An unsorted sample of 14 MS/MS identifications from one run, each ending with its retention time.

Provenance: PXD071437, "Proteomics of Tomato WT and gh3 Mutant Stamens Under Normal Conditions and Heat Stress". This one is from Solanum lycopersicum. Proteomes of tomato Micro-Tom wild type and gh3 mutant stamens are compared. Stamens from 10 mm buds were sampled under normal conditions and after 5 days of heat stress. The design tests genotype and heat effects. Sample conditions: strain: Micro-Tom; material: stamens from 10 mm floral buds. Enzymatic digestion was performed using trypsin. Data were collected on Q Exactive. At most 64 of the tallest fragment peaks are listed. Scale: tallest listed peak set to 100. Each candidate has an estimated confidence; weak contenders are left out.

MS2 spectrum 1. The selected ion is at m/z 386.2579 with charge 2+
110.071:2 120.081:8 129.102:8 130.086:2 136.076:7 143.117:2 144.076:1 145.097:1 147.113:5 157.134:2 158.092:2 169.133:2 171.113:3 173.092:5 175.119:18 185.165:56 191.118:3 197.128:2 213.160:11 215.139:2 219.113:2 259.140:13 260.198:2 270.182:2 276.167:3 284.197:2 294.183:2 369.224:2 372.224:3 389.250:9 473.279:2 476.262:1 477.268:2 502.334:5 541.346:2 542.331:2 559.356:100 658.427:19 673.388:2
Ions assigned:
* 175.119 = y1 +R
* 276.167 = y2 +T
* 389.250 = y3 +L
* 502.334 = y4 +I
* 559.356 = y5 +G
* 658.427 = y6 +V
* 213.160 = b2 +IV
* 270.182 = b3 +G
* 158.092 = y1-NH3
* 259.140 = y2-NH3
* 372.224 = y3-NH3
* 541.346 = y5-H2O
* 542.331 = y5-NH3
* 185.165 = a2
* 143.117 = internal GI-CO
* 171.113 = internal GI
* 197.128 = internal LT-H2O
* 215.139 = internal LT
* 284.197 = internal GIL
Peptide call: IVGILTR, 90% or LVGIITR, 10%
RT (min): 50.8

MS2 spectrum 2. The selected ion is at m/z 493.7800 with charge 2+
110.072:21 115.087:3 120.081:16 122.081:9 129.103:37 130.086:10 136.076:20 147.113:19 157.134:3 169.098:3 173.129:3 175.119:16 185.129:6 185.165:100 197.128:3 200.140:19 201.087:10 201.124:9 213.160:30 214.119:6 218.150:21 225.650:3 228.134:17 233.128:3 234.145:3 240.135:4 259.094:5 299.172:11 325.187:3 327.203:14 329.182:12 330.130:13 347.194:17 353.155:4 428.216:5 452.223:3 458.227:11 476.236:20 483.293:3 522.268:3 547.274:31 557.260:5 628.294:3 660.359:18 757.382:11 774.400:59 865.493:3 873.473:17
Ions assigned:
* 147.113 = y1 +K
* 218.150 = y2 +A
* 347.194 = y3 +E
* 476.236 = y4 +E
* 547.274 = y5 +A
* 660.359 = y6 +L
* 774.400 = y7 +N
* 873.473 = y8 +V
* 213.160 = b2 +IV
* 327.203 = b3 +N
* 129.103 = y1-H2O
* 130.086 = y1-NH3
* 200.140 = y2-H2O
* 201.124 = y2-NH3
* 329.182 = y3-H2O
* 458.227 = y4-H2O
* 757.382 = y7-NH3
* 185.165 = a2
* 157.134 = internal LA-CO
* 185.129 = internal LA
* 201.087 = internal AE
* 214.119 = internal VN
* 228.134 = internal NL
* 259.094 = internal EE
* 299.172 = internal NLA
* 330.130 = internal AEE
* 428.216 = internal NLAE
Peptide call: IVNLAEEAK, 99%
RT (min): 43.5

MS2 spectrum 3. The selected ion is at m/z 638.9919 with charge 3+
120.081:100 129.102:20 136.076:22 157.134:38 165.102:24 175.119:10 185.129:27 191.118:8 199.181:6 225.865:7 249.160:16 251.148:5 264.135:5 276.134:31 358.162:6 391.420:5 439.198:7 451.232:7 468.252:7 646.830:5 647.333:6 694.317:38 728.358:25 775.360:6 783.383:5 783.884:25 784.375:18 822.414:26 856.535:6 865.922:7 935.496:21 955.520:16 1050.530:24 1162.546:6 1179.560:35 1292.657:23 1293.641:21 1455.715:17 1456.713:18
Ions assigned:
* 175.119 = y1 +R
* 451.232 = y3 +FE
* 694.317 = y5 +NE
* 822.414 = y6 +K
* 935.496 = y7 +L
* 468.252 = y7++
* 1050.530 = y8 +D
* 1179.560 = y9 +E
* 1292.657 = y10 +L
* 646.830 = y10++
* 1455.715 = y11 +Y
* 728.358 = y11++
* 865.922 = y13++ +FQ
* 185.129 = b2 +LA
* 1162.546 = y9-NH3
* 783.383 = y12-H2O++
* 783.884 = y12-NH3++
* 157.134 = a2
* 276.134 = internal FQ
* 358.162 = internal LED
* 439.198 = internal FQY
* 120.081 = immonium F
* 136.076 = immonium Y
* 647.333 = y10++ isotope
* 1456.713 = y11 isotope
Peptide call: LAFQYLEDLKNEFER, 99%
RT (min): 96.0

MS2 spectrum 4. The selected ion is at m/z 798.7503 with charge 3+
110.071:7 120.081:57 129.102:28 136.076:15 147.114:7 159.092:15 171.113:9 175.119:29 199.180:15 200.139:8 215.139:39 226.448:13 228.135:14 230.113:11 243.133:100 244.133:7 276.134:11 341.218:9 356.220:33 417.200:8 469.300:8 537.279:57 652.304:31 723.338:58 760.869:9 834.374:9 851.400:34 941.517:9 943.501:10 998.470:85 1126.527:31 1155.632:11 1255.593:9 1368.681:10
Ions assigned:
* 175.119 = y1 +R
* 537.279 = y4 +SFQ
* 652.304 = y5 +D
* 723.338 = y6 +A
* 851.400 = y7 +Q
* 998.470 = y8 +F
* 1126.527 = y9 +Q
* 243.133 = b2 +IE
* 356.220 = b3 +L
* 469.300 = b4 +L
* 1155.632 = b10
* 834.374 = y7-NH3
* 417.200 = y7-H2O++
* 215.139 = a2
* 200.139 = internal NL-CO
* 228.135 = internal NL
* 276.134 = internal QF
* 120.081 = immonium F
Peptide call: IELLVDKTENLQFQADSFQR, 99%
RT (min): 78.0

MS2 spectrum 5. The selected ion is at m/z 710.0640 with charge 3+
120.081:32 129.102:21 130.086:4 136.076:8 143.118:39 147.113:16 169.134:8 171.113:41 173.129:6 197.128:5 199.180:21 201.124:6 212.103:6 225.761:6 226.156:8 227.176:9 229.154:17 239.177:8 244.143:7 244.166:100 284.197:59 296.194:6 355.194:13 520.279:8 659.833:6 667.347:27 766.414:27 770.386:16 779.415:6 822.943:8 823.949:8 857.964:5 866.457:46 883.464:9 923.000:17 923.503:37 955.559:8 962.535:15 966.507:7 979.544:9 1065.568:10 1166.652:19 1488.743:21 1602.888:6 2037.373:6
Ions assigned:
* 147.113 = y1 +K
* 244.166 = y2 +P
* 520.279 = y4 +FE
* 667.347 = y5 +F
* 766.414 = y6 +V
* 962.535 = y8 +PV
* 822.943 = y14++
* 866.457 = y15++ +S
* 923.000 = y16++ +L
* 979.544 = y17++ +L
* 171.113 = b2 +GL
* 284.197 = b3 +L
* 955.559 = b9
* 1166.652 = b11 +PN
* 129.102 = y1-H2O
* 130.086 = y1-NH3
* 226.156 = y2-H2O
* 355.194 = y3-H2O
* 143.118 = a2
* 169.134 = internal PV-CO
* 173.129 = internal LS-CO
* 197.128 = internal PV
* 199.180 = internal LL-CO
* 201.124 = internal LS
* 212.103 = internal PN
* 227.176 = internal LL
* 120.081 = immonium F
* 923.503 = y16++ isotope
Peptide call: GLLLSSIRDPNPVVFFEPK, 99%
RT (min): 97.4

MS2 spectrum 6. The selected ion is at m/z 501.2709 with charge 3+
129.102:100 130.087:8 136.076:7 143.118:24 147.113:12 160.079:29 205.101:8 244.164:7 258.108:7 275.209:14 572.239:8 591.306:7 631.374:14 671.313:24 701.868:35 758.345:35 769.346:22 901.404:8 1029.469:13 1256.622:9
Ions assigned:
* 147.113 = y1 +K
* 275.209 = y2 +K
* 631.374 = y5 +EQV
* 701.868 = y12++
* 671.313 = b6
* 758.345 = b7 +S
* 129.102 = y1-H2O
* 130.087 = y1-NH3
* 143.118 = a2
* 258.108 = internal EQ
Peptide call: VADRNDSIEQVKK, 99%
RT (min): 23.5

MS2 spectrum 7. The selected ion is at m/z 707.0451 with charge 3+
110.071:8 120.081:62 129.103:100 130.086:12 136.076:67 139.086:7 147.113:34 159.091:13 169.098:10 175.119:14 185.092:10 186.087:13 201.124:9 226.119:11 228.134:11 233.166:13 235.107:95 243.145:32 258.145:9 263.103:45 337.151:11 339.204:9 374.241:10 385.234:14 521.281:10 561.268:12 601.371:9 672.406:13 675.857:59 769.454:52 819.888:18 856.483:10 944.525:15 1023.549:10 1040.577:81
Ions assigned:
* 147.113 = y1 +K
* 374.241 = y3 +VQ
* 601.371 = y5 +VQ
* 672.406 = y6 +A
* 769.454 = y7 +P
* 385.234 = y7++
* 856.483 = y8 +S
* 1040.577 = y10 +PS
* 263.103 = b2 +DF
* 561.268 = b5 +GQL
* 129.103 = y1-H2O
* 130.086 = y1-NH3
* 258.145 = y2-NH3
* 1023.549 = y10-NH3
* 235.107 = a2
* 169.098 = internal PA
* 185.092 = internal PS
* 186.087 = internal GQ
* 228.134 = internal IN
* 243.145 = internal NK
* 120.081 = immonium F
* 136.076 = immonium Y
Peptide call: DFGQLINKYPSSPAVQVQK, 99%
RT (min): 66.7

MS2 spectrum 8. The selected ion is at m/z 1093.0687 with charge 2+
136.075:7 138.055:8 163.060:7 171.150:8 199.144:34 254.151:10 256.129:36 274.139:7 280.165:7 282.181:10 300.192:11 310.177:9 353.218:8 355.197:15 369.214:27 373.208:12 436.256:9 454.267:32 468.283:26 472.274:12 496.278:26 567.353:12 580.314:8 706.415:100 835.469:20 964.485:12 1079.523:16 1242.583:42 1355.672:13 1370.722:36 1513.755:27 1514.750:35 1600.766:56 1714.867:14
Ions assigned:
* 310.177 = y2 +YK
* 496.278 = y4 +SV
* 706.415 = y6 +PL
* 835.469 = y7 +E
* 964.485 = y8 +E
* 1079.523 = y9 +D
* 1242.583 = y10 +Y
* 1355.672 = y11 +L
* 1513.755 = y13 +GT
* 1600.766 = y14 +S
* 199.144 = b2 +VV
* 300.192 = b3 +T
* 472.274 = b5 +AT
* 282.181 = b3-H2O
* 353.218 = b4-H2O
* 454.267 = b5-H2O
* 567.353 = b6-H2O
* 171.150 = a2
* 256.129 = internal TAT-H2O
* 274.139 = internal TAT
* 373.208 = internal VTAT
* 136.075 = immonium Y
* 1514.750 = y13 isotope
Peptide call: VVTATISGTLYDEEPLSVYK, 99%
RT (min): 80.3

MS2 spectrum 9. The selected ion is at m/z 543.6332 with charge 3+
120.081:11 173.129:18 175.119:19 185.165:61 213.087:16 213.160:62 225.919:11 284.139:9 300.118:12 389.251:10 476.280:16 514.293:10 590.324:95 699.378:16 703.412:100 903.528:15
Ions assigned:
* 175.119 = y1 +R
* 389.251 = y3 +LT
* 476.280 = y4 +S
* 590.324 = y5 +N
* 703.412 = y6 +L
* 903.528 = y8 +SI
* 213.160 = b2 +LV
* 514.293 = b5 +VSD
* 185.165 = a2
* 213.087 = internal DP
* 300.118 = internal SDP
Peptide call: LVVSDPDSILNSLTR, 99%
RT (min): 91.0

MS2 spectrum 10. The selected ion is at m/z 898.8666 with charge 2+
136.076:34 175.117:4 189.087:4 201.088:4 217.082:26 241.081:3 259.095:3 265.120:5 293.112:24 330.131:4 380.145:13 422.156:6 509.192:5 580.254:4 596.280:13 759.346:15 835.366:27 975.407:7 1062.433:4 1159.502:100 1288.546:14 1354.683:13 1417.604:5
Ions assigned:
* 175.117 = y1 +R
* 596.280 = y6
* 759.346 = y7 +Y
* 975.407 = y9 +SE
* 1062.433 = y10 +S
* 1159.502 = y11 +P
* 580.254 = y11++
* 1288.546 = y12 +E
* 1417.604 = y13 +E
* 217.082 = b2 +SE
* 380.145 = b3 +Y
* 509.192 = b4 +E
* 189.087 = a2
* 241.081 = internal EE-H2O
* 259.095 = internal EE
* 265.120 = internal EY-CO
* 293.112 = internal EY
* 422.156 = internal EYE
* 136.076 = immonium Y
Peptide call: SEYEEPSSEYGSGYGR, 99%
RT (min): 41.1

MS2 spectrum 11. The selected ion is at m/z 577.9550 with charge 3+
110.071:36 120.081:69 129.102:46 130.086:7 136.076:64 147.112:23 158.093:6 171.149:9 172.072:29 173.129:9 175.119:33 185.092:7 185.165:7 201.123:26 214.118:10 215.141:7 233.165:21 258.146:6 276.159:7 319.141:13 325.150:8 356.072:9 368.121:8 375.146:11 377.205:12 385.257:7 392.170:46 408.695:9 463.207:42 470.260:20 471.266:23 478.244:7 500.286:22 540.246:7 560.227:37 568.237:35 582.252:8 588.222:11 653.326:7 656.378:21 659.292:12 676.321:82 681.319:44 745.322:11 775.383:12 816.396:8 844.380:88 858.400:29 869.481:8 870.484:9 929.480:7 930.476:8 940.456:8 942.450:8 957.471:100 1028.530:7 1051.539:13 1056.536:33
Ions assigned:
* 175.119 = y1 +R
* 392.170 = y3 +GC[Carbamidomethyl]
* 463.207 = y4 +A
* 676.321 = y6 +VN
* 775.383 = y7 +V
* 1051.539 = y9 +YL
* 201.123 = b2 +VT
* 568.237 = b5 +DDH
* 681.319 = b6 +I
* 844.380 = b7 +Y
* 957.471 = b8 +L
* 1056.536 = b9 +V
* 158.093 = y1-NH3
* 375.146 = y3-NH3
* 560.227 = y5-NH3
* 659.292 = y6-NH3
* 173.129 = a2
* 653.326 = a6
* 214.118 = internal VN
* 368.121 = internal DDH
* 110.071 = immonium H
* 136.076 = immonium Y
Peptide call: VTDDHIYLVVNAGC[Carbamidomethyl]R, 99%
RT (min): 59.7

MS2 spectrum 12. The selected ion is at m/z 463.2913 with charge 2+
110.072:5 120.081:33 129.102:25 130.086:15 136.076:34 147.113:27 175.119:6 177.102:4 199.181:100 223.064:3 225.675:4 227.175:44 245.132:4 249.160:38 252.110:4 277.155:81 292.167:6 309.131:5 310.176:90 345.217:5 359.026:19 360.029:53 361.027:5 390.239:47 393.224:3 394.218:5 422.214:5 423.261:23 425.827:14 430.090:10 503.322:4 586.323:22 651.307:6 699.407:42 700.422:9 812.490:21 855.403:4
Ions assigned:
* 147.113 = y1 +K
* 310.176 = y2 +Y
* 423.261 = y3 +I
* 586.323 = y4 +Y
* 699.407 = y5 +L
* 812.490 = y6 +L
* 227.175 = b2 +IL
* 503.322 = b4 +LY
* 129.102 = y1-H2O
* 130.086 = y1-NH3
* 292.167 = y2-H2O
* 199.181 = a2
* 249.160 = internal LY-CO
* 277.155 = internal LY
* 390.239 = internal LLY
* 136.076 = immonium Y
Peptide call: ILLYIYK, 98%
RT (min): 72.7

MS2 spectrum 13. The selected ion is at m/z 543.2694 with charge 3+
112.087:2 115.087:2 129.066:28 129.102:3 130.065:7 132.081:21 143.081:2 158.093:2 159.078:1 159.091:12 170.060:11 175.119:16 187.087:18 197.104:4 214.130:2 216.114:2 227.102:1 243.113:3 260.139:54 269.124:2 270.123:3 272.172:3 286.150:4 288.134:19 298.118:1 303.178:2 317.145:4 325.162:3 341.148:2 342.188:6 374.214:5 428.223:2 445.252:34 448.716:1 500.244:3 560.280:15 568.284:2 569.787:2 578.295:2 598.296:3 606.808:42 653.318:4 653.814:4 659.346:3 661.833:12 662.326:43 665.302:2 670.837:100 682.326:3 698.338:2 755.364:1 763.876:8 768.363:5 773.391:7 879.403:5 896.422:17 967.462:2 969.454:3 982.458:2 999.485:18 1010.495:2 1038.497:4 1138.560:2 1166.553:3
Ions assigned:
* 175.119 = y1 +R
* 303.178 = y2 +Q
* 374.214 = y3 +A
* 445.252 = y4 +A
* 560.280 = y5 +D
* 659.346 = y6 +V
* 773.391 = y7 +N
* 999.485 = y9 +PE
* 500.244 = y9++
* 578.295 = y10++ +R
* 606.808 = y11++ +G
* 670.837 = y12++ +Q
* 763.876 = y13++ +W
* 288.134 = b2 +TW
* 969.454 = b8
* 158.093 = y1-NH3
* 286.150 = y2-NH3
* 428.223 = y4-NH3
* 982.458 = y9-NH3
* 1138.560 = y10-NH3
* 569.787 = y10-NH3++
* 598.296 = y11-NH3++
* 661.833 = y12-H2O++
* 662.326 = y12-NH3++
* 755.364 = y13-NH3++
* 270.123 = b2-H2O
* 260.139 = a2
* 115.087 = internal AA-CO
* 143.081 = internal AA
* 214.130 = internal GR
* 227.102 = internal PE
* 341.148 = internal PEN
* 342.188 = internal QGR
* 112.087 = immonium R-NH3
* 159.091 = immonium W
Peptide call: TWQGRPENVDAAQR, 99%
RT (min): 33.4

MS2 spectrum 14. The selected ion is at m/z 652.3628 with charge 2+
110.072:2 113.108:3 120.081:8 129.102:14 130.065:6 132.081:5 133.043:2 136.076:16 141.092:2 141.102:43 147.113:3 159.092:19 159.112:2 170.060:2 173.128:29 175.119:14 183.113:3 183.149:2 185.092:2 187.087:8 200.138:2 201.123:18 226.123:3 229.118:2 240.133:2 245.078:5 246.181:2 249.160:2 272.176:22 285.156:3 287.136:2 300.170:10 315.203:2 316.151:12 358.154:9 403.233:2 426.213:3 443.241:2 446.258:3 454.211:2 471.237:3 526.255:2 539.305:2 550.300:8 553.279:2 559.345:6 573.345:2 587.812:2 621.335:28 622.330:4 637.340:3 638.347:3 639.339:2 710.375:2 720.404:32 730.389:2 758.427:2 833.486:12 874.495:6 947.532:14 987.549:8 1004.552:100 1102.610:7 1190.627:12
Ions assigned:
* 175.119 = y1 +R
* 403.233 = y3 +VE
* 550.300 = y4 +F
* 621.335 = y5 +A
* 720.404 = y6 +V
* 833.486 = y7 +L
* 947.532 = y8 +N
* 1004.552 = y9 +G
* 1190.627 = y10 +W
* 300.170 = b2 +IW
* 471.237 = b4 +GN
* 287.136 = y2-NH3
* 454.211 = b4-NH3
* 272.176 = a2
* 443.241 = a4
* 201.123 = internal VE-CO
* 229.118 = internal VE
* 285.156 = internal GNL
* 358.154 = internal WGN
* 120.081 = immonium F
* 159.092 = immonium W
Peptide call: IWGNLVAFVER, 99%
RT (min): 94.0